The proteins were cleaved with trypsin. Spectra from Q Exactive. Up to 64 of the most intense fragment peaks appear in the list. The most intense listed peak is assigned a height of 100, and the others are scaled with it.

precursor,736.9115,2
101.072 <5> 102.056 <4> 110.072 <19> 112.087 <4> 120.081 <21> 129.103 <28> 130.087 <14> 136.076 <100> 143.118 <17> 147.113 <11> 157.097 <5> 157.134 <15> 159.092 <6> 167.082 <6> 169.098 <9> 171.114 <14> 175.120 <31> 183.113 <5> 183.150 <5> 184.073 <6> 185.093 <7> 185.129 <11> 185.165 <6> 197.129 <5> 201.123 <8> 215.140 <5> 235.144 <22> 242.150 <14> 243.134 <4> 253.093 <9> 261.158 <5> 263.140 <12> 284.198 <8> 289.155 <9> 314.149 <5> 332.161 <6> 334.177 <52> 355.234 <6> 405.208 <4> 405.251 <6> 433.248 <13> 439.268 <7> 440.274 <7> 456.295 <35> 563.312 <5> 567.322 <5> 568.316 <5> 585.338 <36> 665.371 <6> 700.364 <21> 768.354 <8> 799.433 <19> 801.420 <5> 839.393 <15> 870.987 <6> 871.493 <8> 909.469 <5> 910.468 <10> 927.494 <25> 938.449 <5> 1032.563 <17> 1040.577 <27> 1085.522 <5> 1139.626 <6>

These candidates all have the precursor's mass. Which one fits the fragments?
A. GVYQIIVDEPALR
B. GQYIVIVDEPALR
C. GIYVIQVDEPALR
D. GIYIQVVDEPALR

C - GIYVIQVDEPALR. Matching the b and y ions to the spectrum gives 6 for A, 5 for B, 10 for C and 8 for D.

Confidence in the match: 99%
Ions assigned: 101.072 is Q immonium; 102.056 is E immonium; 112.087 is R-NH3 immonium; 136.076 is Y immonium; 143.118 is a(2); 157.134 is internal-AL-CO; 169.098 is internal-PA; 171.114 is b(2); 175.120 is y(1); 185.129 is internal-AL; 235.144 is internal-YV-CO; 242.150 is internal-IQ; 263.140 is internal-YV; 334.177 is b(3); 405.251 is a(4); 433.248 is b(4); 439.268 is y(4)-NH3; 456.295 is y(4); 567.322 is y(5)-H2O; 568.316 is y(5)-NH3; 585.338 is y(5); 700.364 is y(6); 799.433 is y(7); 910.468 is y(8)-NH3; 927.494 is y(8); 1040.577 is y(9)